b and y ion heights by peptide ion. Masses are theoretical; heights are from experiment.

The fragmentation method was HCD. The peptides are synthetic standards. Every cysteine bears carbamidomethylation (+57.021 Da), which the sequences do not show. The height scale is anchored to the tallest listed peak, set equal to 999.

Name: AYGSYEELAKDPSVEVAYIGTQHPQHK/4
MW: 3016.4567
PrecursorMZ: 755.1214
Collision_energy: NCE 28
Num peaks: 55
147.113 75 y1
235.108 377 b2
255.145 16 y4^2
284.172 51 y2
292.129 116 b3
379.161 41 b4
412.230 14 y3
438.228 20 y7^2
466.738 73 y8^2
509.283 316 y4
523.281 121 y9^2
542.225 13 b5
597.644 76 y16^3
604.812 114 y10^2
614.280 13 b11^2
635.987 16 y17^3
640.331 135 y11^2
646.342 91 y5
662.806 13 b12^2
671.267 17 b6
678.685 32 y18^3
689.865 109 y12^2
702.364 33 y19^3
740.059 33 y20^3
754.386 110 y13^2
774.401 30 y6
783.073 53 y21^3
800.310 19 b7
803.920 71 y14^2
820.378 21 b15^2
826.087 100 y22^3
847.436 49 y15^2
869.912 59 b16^2
875.448 81 y7
880.442 86 y23^3
895.963 187 y16^2
909.452 139 y24^3
928.459 999 y25^3
932.470 439 y8
953.476 115 y17^2
982.814 73 y26^3
984.431 17 b9
1017.524 95 y18^2
1045.554 128 y9
1053.042 105 y19^2
1109.584 27 y20^2
1112.526 17 b10
1174.106 21 y21^2
1208.617 124 y10
1227.553 30 b11
1238.627 17 y22^2
1279.654 81 y11
1320.159 14 y23^2
1378.723 16 y12
1738.817 15 b16

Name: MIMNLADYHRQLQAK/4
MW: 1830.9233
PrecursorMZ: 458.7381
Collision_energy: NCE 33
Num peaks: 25
147.113 439 y1
218.150 248 y2
245.132 383 b2
294.175 31 y7^3
294.179 31 y5^2
346.208 73 y3
348.530 62 y8^3
372.230 63 y6^2
376.172 69 b3
410.551 56 y10^3
440.759 289 y7^2
490.215 158 b4
522.291 591 y8^2
579.804 795 y9^2
587.351 39 y5
603.299 126 b5
615.323 999 y10^2
671.865 662 y11^2
728.886 841 y12^2
743.452 174 y6
794.407 280 y13^2
880.511 90 y7
1043.574 67 y8
1158.601 58 y9
1229.639 85 y10

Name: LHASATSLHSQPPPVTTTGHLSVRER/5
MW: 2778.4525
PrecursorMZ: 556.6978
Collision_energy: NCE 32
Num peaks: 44
175.119 61 y1
251.150 193 b2
280.169 8 y4^2
291.156 7 b6^2
299.507 5 y7^3
304.162 7 y2
318.514 4 y8^3
322.187 48 b3
323.685 5 y5^2
352.197 17 y9^3
378.528 21 b11^3
380.227 11 y6^2
385.879 23 y10^3
409.219 9 b4
410.879 33 b12^3
419.562 28 y11^3
443.230 30 b13^3
448.757 46 y7^2
459.743 32 b9^2
475.581 21 b14^3
477.267 142 y8^2
480.257 11 b5
484.935 14 y13^3
503.259 38 b10^2
517.286 43 y14^3
527.791 219 y9^2
549.637 45 y15^3
567.289 999 b11^2
578.315 321 y10^2
581.304 10 b6
615.815 173 b12^2
621.334 15 y17^3
628.839 670 y11^2
664.341 33 b13^2
667.020 13 y18^3
668.336 16 b7
678.373 138 y12^2
726.900 196 y13^2
762.402 20 b15^2
767.408 17 y21^3
775.426 42 y14^2
781.420 11 b8
823.952 23 y15^2
1133.570 21 b11

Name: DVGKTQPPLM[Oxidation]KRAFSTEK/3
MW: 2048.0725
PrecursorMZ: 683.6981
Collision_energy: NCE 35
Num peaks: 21
147.113 540 y1
215.103 188 b2
272.124 40 b3
276.155 95 y2
315.166 19 b6^2
377.203 39 y3
400.219 58 b4
464.235 57 y4
501.267 148 b5
606.326 46 b11^2
611.304 84 y5
629.325 135 b6
662.358 319 y11^2
682.341 35 y6
684.377 423 b12^2
710.884 999 y12^2
825.438 173 y14^2
889.485 41 y15^2
917.996 46 y16^2
966.537 25 y8
1420.762 40 y12

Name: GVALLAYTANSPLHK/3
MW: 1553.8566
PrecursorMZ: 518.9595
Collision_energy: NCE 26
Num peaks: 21
147.113 208 y1
157.097 529 b2
228.134 543 b3
284.172 56 y2
341.218 150 b4
348.195 40 y6^2
434.238 101 y8^2
454.302 44 b5
494.309 86 y4
515.769 313 y9^2
551.288 589 y10^2
581.341 99 y5
607.830 819 y11^2
664.372 428 y12^2
695.383 207 y6
699.891 999 y13^2
749.425 54 y14^2
766.421 150 y7
867.468 257 y8
1030.532 154 y9
1101.569 99 y10

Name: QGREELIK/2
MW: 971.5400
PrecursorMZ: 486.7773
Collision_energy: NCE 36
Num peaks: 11
147.113 639 y1
260.197 146 y2
300.640 69 b5^2
342.188 16 b3
357.182 17 b6^2
373.281 18 y3
471.231 31 b4
600.274 822 b5
713.358 999 b6
826.442 244 b7
844.489 71 y7

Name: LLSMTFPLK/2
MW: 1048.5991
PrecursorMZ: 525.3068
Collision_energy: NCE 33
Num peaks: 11
147.113 88 y1
227.175 195 b2
260.197 37 y2
314.207 41 b3
357.250 617 y3
468.765 5 y8^2
504.318 120 y4
605.366 142 y5
736.406 107 y6
823.438 999 y7
936.522 167 y8